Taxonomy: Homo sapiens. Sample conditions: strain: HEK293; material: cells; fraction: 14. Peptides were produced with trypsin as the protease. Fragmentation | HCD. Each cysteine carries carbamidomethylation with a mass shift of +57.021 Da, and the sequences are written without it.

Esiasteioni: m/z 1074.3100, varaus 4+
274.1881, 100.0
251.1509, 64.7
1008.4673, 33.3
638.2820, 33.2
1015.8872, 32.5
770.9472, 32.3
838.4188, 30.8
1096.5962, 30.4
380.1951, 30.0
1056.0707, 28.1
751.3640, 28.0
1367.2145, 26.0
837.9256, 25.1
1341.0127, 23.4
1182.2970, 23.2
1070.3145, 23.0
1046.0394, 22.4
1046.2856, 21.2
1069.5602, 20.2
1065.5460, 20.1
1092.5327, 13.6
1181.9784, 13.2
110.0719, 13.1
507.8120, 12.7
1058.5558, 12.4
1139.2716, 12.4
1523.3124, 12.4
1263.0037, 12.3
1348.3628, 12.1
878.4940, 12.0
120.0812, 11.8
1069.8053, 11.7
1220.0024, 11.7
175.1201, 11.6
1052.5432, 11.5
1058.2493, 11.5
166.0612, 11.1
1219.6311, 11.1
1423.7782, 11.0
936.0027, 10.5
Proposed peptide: LHEEEIQELQAQIQ(deam)EQHVQIDVDVSKPDLTAALRDVR (40%); alternatively LHEEEIQELQAQIQEQ(deam)HVQIDVDVSKPDLTAALRDVR (35%); alternatively LHEEEIQELQAQIQEQHVQ(deam)IDVDVSKPDLTAALRDVR (5%); alternatively anything else (20%)
Observed mass: 4293.211 Da
Peak assignments (best match): 175.1201 (y1); 274.1881 (y2); 507.8120 (y9^2); 770.9472 (y14^2); 1056.0707 (y19^2); 1367.2145 (y24^2); 1423.7782 (y25^2); 1523.3124 (y27^2); 1015.8872 (y27^3); 1058.5558 (y28^3); 1139.2716 (y30^3); 1046.0394 (y36^4); 251.1509 (b2); 380.1951 (b3); 638.2820 (b5); 751.3640 (b6); 1008.4673 (b8); 1092.5327 (b18^2); 1341.0127 (b35^3); 1096.5962 (y20-H2O^2); 1069.8053 (p-H2O^4); 110.0719 (imm(H)); 1046.2856 (y36^4 isotope)